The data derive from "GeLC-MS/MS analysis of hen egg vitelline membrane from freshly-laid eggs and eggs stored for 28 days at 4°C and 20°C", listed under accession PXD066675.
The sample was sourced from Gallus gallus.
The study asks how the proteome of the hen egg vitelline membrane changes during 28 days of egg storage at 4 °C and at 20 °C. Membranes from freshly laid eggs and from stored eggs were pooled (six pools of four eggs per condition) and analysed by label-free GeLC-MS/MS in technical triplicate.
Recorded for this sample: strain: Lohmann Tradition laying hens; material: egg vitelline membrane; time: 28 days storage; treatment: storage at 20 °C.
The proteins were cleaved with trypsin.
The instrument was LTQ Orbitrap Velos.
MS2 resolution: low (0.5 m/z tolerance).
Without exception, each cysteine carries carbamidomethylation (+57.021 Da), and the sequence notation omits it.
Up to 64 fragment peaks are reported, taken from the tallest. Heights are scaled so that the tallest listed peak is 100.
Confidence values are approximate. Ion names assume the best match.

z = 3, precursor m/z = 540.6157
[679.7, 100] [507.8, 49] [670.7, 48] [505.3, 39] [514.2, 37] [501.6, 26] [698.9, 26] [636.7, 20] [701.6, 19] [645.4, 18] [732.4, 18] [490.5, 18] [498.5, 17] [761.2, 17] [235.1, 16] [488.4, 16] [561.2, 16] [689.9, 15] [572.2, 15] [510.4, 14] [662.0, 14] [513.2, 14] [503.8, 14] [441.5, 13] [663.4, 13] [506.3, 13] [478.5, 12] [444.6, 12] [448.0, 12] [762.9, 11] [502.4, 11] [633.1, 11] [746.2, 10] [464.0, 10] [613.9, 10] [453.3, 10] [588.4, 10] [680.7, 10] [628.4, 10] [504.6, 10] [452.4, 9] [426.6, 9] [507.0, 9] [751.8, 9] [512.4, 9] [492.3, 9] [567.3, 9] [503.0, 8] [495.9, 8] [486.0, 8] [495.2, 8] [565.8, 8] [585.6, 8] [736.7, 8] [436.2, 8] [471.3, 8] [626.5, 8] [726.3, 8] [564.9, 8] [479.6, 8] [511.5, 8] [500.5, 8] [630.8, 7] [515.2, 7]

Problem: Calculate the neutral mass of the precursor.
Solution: The neutral mass is 1618.825 Da, from (m/z − 1.00728) × 3.

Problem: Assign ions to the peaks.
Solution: b8++ at 488.4; y5+ at 501.6; y14+++ or b9-H2O++ at 507.8; y11++ at 572.2; y6+ at 588.4; y7+ or b12++ at 645.4; y13++ at 679.7; y8+ at 732.4; y14++ at 761.2

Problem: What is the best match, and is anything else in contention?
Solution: VYSKICHSGSGLVGR (confidence 0.99)

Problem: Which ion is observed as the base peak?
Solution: The signal at m/z 679.7 is annotated y13++: the last 13 residues (SKICHSGSGLVGR), charge 2+.

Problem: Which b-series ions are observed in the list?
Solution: b8.

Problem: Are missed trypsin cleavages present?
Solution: n = 1; after K4.

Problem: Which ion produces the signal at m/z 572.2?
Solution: Peak m/z 572.2 -> y11++: the last 11 residues (ICHSGSGLVGR), charge 2+.